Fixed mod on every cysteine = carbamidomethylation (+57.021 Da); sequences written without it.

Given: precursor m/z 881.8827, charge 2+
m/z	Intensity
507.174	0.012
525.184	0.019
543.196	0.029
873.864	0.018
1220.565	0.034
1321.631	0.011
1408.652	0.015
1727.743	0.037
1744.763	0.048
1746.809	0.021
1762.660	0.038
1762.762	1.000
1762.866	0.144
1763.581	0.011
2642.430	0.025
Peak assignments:
y10+ 1220.565
y11+ +T 1321.631
y12+ +S 1408.652
b5+ 543.196
b5-H2O+ 525.184
prec+ 1762.762
Proposed peptide: GHCSTPGEYWLGNER
P(correct): 60%
Other possibilities: none of these - 40%
Neutral mass: 1761.751 Da

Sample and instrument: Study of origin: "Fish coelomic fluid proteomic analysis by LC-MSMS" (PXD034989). The sample: organism: Oncorhynchus mykiss. Enzymatic digestion was performed using trypsin. Recorded on timsTOF Pro.